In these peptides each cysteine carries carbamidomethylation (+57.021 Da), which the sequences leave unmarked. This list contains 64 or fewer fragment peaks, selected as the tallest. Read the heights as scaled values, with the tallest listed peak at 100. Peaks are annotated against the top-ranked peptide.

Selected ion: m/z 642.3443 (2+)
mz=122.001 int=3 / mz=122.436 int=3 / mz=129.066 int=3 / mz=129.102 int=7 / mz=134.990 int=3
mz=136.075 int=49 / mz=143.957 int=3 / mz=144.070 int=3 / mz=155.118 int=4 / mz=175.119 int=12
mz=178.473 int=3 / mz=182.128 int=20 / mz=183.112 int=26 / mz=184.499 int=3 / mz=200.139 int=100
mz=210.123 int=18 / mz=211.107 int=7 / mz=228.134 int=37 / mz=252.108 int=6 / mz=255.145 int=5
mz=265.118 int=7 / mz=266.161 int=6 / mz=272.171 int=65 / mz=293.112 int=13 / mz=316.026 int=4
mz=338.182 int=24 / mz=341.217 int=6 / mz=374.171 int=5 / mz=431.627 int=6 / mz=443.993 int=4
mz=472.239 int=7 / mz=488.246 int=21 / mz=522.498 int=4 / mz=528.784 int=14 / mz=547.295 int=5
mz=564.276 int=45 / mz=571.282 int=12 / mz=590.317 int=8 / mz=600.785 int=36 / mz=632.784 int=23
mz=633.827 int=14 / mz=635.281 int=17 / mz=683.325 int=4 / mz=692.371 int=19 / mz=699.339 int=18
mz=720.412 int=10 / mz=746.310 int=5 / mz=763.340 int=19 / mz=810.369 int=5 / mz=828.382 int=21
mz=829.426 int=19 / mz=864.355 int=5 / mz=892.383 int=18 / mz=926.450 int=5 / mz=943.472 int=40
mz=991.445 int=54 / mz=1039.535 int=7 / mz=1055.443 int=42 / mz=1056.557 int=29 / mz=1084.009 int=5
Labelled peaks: 175.119 y1 +R | 338.182 y2 +Y | 564.276 y4 +PE | 692.371 y5 +K | 829.426 y6 +H | 943.472 y7 +N | 472.239 y7^2 | 1056.557 y8 +I | 528.784 y8^2 | 228.134 b2 +NI | 341.217 b3 +I | 720.412 b6 +NHK | 926.450 y7-NH3 | 1039.535 y8-NH3 | 210.123 b2-H2O | 211.107 b2-NH3 | 200.139 a2 | 633.827 p-NH3^2 | 252.108 int. NH | 265.118 int. EY-CO | 266.161 int. HK | 293.112 int. EY | 136.075 imm Y
Likeliest peptide: NIINHKPEYR
Confidence in the match: 99%
Elemental formula: C57H90N18O16; Calculated monoisotopic mass: 1282.6782 Da; Mass error: -3.2 ppm; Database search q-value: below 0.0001; From protein: Transcriptional regulator, Crp/Fnr family (Fjoh_4053, A5FCJ9); Order not fixed by the main ion series: N1-I2, P7-E8
Looks chimeric with: QVYEQM(ox)SEPR (2+, m/z 641.79): 272.171 y2 | 488.246 y4 | 635.281 y5 | 763.340 y6 | 892.383 y7 | 1055.443 y8

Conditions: Derived from Flavobacterium johnsoniae UW101. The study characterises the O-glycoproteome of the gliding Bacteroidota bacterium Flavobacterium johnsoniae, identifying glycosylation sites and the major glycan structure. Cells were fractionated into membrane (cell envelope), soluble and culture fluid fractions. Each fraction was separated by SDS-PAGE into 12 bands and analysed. Sample details: strain: UW101; extract: SDS-PAGE gel bands, trypsin digest. The proteins had been digested by trypsin. Instrument | Orbitrap Fusion Lumos.